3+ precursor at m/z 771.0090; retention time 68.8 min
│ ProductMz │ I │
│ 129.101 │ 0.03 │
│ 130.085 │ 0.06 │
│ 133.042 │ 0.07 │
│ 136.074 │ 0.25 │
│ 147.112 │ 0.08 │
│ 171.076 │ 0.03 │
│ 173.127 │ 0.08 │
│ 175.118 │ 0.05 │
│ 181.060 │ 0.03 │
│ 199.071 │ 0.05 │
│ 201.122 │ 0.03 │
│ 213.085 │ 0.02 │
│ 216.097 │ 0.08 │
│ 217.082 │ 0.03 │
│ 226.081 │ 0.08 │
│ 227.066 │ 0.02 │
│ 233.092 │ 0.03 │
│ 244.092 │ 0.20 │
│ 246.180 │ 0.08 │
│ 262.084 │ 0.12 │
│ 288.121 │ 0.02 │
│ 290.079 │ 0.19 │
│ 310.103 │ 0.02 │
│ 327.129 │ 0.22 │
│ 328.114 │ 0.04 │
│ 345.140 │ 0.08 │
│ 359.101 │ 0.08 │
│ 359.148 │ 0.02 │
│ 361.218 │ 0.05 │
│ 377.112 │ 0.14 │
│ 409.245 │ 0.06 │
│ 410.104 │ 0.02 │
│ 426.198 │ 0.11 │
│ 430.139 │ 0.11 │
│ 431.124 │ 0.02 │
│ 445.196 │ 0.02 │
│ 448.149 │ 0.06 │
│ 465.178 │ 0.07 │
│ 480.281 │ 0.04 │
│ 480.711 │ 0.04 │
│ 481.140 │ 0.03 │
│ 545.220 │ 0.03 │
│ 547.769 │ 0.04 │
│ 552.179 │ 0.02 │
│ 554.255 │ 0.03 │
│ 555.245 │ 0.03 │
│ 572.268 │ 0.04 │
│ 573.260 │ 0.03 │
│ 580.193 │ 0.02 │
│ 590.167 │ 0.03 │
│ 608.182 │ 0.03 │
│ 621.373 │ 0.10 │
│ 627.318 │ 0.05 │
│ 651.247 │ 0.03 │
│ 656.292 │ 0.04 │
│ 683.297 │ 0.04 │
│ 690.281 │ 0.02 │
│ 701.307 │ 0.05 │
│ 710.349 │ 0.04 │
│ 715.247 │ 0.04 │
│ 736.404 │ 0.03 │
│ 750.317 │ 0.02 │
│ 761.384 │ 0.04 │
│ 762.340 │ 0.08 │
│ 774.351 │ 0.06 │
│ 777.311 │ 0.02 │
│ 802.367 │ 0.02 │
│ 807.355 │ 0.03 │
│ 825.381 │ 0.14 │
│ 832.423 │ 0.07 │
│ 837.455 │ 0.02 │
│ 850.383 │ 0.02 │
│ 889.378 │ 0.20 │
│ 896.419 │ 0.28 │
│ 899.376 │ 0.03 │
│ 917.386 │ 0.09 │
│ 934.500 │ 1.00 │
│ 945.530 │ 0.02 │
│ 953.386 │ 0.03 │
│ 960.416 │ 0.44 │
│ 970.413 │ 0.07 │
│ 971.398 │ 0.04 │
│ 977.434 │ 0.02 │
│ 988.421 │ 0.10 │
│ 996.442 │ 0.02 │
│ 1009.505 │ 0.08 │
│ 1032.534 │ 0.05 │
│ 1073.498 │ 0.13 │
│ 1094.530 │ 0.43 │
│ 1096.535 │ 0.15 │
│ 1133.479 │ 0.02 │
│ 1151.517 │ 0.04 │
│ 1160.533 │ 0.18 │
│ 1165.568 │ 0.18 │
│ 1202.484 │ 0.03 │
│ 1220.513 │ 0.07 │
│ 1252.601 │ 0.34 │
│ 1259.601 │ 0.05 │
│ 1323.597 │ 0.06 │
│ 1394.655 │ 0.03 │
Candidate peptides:
* NETVGAETDAYSIADM(ox)M(ox)AYVK [0.99]
Modified residues: oxidation on M16 and oxidation on M17
Precursor mass error: +0.9 ppm
Species: Pisum sativum
Precursor neutral mass: 2310.005 Da
Matched peaks: y1 (147.11), y2 (246.18), y3 (409.25), y4 (480.28), y5 (627.32), y6 (774.35), y7 (889.38), y7(2+) (445.20), y8 (960.42), y8(2+) (480.71), y9 (1073.50), y10 (1160.53), y11 (1323.60), b2 (244.09), b3 (345.14), b6 (572.27), b7 (701.31), b9 (917.39), b10 (988.42), y1-H2O (129.10), y1-NH3 (130.09), y6-CH4SO (710.35), y7-CH4SO (825.38), y8-CH4SO (896.42), y9-CH4SO (1009.51), y10-CH4SO (1096.54), y11-CH4SO (1259.60), b2-H2O (226.08), b2-NH3 (227.07), b3-H2O (327.13), b3-NH3 (328.11), b4-H2O (426.20), b6-H2O (554.26), b6-NH3 (555.25), b7-H2O (683.30), b9-H2O (899.38), b10-H2O (970.41), b10-NH3 (971.40), b11-H2O (1133.48), b12-H2O (1220.51), a2 (216.10), internal-TDA (288.12), internal-DM(ox)M(ox) (410.10), internal-ADM(ox)M(ox) (481.14), immonium Y (136.07)

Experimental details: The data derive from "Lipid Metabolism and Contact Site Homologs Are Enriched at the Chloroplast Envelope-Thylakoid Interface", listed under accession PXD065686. The sample is from Lathyrus oleraceus. Sample details: material: chloroplast membrane fraction; extract: sucrose gradient membrane fraction, in-gel tryptic digest. The proteins had been digested by trypsin. Acquisition instrument: Orbitrap Eclipse.